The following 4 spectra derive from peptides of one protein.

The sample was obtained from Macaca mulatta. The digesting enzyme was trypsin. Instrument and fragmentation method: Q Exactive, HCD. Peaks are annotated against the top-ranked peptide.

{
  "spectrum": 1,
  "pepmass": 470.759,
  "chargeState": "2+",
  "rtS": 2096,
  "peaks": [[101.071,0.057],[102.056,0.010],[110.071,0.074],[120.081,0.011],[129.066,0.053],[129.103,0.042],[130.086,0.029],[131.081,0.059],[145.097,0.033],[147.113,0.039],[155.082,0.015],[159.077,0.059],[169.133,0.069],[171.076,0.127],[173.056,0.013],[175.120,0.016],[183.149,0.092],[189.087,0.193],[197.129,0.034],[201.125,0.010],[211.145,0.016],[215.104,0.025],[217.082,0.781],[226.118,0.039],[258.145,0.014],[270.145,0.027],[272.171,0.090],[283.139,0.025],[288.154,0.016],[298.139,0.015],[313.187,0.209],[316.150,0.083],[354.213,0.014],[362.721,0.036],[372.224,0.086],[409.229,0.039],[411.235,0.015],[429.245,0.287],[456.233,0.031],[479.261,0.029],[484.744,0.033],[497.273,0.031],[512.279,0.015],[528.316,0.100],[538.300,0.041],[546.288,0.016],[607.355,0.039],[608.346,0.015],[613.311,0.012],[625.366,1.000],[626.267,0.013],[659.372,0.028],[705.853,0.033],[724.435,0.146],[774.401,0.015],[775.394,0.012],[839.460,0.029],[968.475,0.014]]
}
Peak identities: Imm-Q at 101.071, y1-H2O+ at 129.103, y1-NH3+ at 130.086, y1+ at 147.113, int GP at 155.082, int VP-CO at 169.133, a2+ at 189.087, int VP at 197.129, int DV at 215.104, b2+ at 217.082, int PQ at 226.118, y2-NH3+ at 258.145, int GPQ at 283.139, a3+ at 288.154, b3-H2O+ at 298.139, y6++ at 313.187, b3+ at 316.150, y3-H2O+ at 354.213, y7++ at 362.721, y3+ at 372.224, y4-H2O+ at 411.235, y4+ at 429.245, int PVGPQ at 479.261, y5+ at 528.316, y6-NH3+ at 608.346, y6+ at 625.366, y7+ at 724.435, y8+ at 839.460
Best match: TDVPVGPQK
ID confidence: confident

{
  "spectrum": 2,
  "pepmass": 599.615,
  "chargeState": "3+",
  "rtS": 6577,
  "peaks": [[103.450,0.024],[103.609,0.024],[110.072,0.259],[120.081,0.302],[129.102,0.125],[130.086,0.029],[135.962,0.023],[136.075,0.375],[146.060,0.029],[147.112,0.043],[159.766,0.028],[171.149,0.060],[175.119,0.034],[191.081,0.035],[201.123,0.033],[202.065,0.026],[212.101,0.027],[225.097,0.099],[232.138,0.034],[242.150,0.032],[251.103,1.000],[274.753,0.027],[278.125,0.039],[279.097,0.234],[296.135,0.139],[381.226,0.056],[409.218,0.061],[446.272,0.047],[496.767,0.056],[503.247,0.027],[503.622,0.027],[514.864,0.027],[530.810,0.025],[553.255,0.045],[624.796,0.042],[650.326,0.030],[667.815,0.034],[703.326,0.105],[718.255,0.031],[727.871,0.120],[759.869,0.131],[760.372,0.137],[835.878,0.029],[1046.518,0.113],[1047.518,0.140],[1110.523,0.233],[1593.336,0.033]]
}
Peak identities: Imm-H at 110.072, Imm-F at 120.081, Imm-Y at 136.075, y1+ at 175.119, int SH at 225.097, y2+ at 232.138, a2+ at 251.103, int ASH-H2O at 278.125, b2+ at 279.097, int ASH at 296.135, int LASH at 409.218, y4+ at 446.272, y6+ at 650.326, y12++ at 667.815, y13++ at 703.326, y14-CH4SO++ at 727.871, y14++ at 759.869, y14++ M+1 at 760.372, y10-CH4SO+ at 1046.518, y10-CH4SO+ M+1 at 1047.518, y10+ at 1110.523
Best match: DYLASHPFDTGM[Oxidation]TLGR
ID confidence: confident

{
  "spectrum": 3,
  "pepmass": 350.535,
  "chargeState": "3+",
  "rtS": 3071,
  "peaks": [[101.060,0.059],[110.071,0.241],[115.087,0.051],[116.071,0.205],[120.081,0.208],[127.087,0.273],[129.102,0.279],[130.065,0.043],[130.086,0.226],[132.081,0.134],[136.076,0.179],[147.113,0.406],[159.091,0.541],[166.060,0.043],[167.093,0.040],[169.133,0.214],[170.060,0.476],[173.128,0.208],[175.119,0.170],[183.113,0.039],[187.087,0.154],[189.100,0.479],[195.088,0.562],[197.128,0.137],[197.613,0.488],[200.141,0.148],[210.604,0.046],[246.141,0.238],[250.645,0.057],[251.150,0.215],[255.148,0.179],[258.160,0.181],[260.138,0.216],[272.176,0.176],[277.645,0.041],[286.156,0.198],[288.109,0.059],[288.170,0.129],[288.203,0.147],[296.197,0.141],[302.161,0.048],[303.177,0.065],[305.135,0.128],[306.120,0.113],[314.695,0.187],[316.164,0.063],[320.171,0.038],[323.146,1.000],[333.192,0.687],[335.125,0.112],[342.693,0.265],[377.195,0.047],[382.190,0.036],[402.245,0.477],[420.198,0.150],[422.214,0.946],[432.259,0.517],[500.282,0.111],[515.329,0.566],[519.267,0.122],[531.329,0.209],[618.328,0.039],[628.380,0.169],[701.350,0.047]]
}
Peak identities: Imm-H at 110.071, y1-H2O+ at 129.102, y1-NH3+ at 130.086, y1+ at 147.113, Imm-W at 159.091, a2+ at 167.093, int VP-CO at 169.133, b2+ at 195.088, int VP at 197.128, int VW-CO at 258.160, b5++ at 260.138, int VW at 286.156, int VPV at 296.197, b3-H2O+ at 305.135, b3-NH3+ at 306.120, y5++ at 314.695, y2-NH3+ at 316.164, b3+ at 323.146, y2+ at 333.192, b4+ at 422.214, y3+ at 432.259, b5+ at 519.267, y4+ at 531.329, y5+ at 628.380
Best match: GHQVPVVWK
ID confidence: confident

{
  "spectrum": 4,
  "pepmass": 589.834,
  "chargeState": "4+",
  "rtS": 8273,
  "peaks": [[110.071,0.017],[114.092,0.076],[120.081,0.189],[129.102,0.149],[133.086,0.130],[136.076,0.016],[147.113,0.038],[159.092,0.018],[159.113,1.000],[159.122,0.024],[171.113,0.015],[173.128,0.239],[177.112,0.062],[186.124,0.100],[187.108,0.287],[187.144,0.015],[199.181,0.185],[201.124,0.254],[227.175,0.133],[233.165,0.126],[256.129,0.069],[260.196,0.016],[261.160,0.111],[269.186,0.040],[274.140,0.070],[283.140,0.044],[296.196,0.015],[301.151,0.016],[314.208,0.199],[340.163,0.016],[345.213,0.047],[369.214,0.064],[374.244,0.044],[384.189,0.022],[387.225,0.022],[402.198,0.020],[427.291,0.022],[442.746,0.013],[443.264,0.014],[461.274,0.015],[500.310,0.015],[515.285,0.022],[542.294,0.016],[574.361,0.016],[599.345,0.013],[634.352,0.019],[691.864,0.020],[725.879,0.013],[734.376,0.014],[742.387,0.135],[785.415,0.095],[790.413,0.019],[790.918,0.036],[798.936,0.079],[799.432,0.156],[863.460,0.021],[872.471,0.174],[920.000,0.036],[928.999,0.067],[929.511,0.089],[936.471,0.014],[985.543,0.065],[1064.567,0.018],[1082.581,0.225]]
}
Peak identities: Imm-H at 110.071, Imm-F at 120.081, y1-H2O+ at 129.102, y1+ at 147.113, a2+ at 159.113, int SL-CO at 173.128, int GK at 186.124, b2+ at 187.108, int LI-CO at 199.181, int SL at 201.124, int LI at 227.175, int IF-CO at 233.165, b3-H2O+ at 256.129, y2+ at 260.196, int IF at 261.160, b3+ at 274.140, int SLI-H2O at 296.196, int DGK at 301.151, int SLI at 314.208, int THT at 340.163, b4-H2O+ at 369.214, int IIF at 374.244, b4+ at 387.225, int TDGK at 402.198, int SLII at 427.291, y8++ at 442.746, b5+ at 500.310, y5+ at 599.345, y12++ at 634.352, y13++ at 691.864, y14++ at 742.387, y7+ at 785.415, y15-NH3++ at 790.413, y15-NH3++ M+1 at 790.918, y15++ at 798.936, y16-H2O++ at 863.460, y16++ at 872.471, y17-H2O++ at 920.000, y17++ at 928.999, y9+ at 985.543, y10-H2O+ at 1064.567, y10+ at 1082.581
Best match: SVSLIIFLTDGKPTVGETHTLK
ID confidence: confident

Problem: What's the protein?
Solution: Inter-alpha-trypsin inhibitor heavy chain 5 (ITIH5, F7A9P0).

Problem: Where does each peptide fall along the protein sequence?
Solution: SVSLIIFLTDGKPTVGETHTLK (397-418), TDVPVGPQK (543-551), GHQVPVVWK (883-891), DYLASHPFDTGMTLGR (921-936).

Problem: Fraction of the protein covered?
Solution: Out of 942 residues, 56; that is 6%.